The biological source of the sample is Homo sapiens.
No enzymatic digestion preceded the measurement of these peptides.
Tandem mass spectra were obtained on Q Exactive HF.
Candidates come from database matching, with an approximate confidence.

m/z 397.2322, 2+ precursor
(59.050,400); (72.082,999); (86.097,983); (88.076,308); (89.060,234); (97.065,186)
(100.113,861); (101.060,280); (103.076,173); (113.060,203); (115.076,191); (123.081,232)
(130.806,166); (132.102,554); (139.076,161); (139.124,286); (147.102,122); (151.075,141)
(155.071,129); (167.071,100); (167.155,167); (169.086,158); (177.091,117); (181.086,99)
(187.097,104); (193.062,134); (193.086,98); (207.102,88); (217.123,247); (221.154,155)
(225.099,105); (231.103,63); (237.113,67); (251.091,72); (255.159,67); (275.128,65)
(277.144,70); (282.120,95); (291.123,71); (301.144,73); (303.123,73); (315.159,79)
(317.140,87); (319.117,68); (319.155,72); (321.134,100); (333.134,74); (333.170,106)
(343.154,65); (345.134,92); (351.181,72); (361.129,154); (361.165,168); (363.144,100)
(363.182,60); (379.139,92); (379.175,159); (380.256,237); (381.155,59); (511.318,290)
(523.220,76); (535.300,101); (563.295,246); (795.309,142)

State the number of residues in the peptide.
8 residues in total.

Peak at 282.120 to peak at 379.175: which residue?
Difference 97.055, in line with proline (P) (residue mass 97.053).

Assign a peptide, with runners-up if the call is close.
SHGPIAVL
Reliability: 98%

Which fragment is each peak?
72.082 -> V immonium; 86.097 -> L/I immonium; 132.102 -> y1; 181.086 -> b4-H2O^2+; 225.099 -> b2; 282.120 -> b3; 351.181 -> a4; 361.165 -> b4-H2O; 379.175 -> b4; 535.300 -> a6; 563.295 -> b6

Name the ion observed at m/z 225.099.
For m/z 225.099, the assignment is b2: the first 2 residues (SH), charge 1+.